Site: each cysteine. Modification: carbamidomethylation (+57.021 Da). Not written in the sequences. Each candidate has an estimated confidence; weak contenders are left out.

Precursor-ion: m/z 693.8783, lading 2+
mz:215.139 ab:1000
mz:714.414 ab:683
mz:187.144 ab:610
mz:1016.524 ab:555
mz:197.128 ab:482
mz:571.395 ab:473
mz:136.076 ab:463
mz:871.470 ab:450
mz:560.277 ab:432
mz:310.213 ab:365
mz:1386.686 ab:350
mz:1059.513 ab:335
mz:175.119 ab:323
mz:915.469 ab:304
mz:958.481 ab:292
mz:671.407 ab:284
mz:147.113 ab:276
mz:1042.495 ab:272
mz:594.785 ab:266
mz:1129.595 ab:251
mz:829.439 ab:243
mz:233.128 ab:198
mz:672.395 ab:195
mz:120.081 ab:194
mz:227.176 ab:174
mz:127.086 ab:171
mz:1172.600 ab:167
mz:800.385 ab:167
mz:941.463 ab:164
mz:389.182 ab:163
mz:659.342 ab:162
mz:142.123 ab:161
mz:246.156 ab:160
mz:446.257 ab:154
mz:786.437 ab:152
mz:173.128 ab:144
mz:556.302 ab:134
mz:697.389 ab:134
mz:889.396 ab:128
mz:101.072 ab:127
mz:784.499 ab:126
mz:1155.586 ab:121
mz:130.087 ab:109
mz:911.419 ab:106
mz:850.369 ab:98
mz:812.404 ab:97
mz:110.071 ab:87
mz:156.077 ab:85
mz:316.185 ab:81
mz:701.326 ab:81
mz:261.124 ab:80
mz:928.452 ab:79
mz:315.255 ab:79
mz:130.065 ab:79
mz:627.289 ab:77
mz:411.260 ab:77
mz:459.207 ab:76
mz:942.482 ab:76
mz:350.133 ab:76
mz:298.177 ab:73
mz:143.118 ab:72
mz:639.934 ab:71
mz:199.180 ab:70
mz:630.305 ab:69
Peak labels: 215.139 (b2), 714.414 (y6), 187.144 (a2), 197.128 (b2-H2O), 310.213 (b3-H2O), 1059.513 (y9), 958.481 (y8), 147.113 (y1), 1042.495 (y9-NH3), 829.439 (y7), 1172.600 (y10), 941.463 (y8-NH3), 446.257 (y4), 697.389 (y6-NH3), 1155.586 (y10-NH3), 130.087 (y1-NH3), 812.404 (y7-NH3), 316.185 (int. TLT), 411.260 (b4-H2O), 459.207 (int. LTED), 298.177 (int. TLT-H2O)
Assignment: LTLTEDPK[Carbamyl]EAVK
Est. probability: 90%
Mass error: +1.3 ppm
Bonds covered: 7 of 11
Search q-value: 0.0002
From protein: Ornithine carbamoyltransferase, catabolic (arcB, P08308)
Protein's organism: Pseudomonas aeruginosa
Observed mass: 1385.742 Da

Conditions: Sample: Pseudomonas aeruginosa BWHPSA046. Recorded for this sample: strain: PAO1; material: total cell lysate; extract: streptavidin enrichment of desthiobiotin-clicked proteins. The proteins were cleaved with trypsin. Measurements were performed with Q Exactive Plus as the instrument. Fragments with a clear isotope pattern were recalculated as singly charged ions.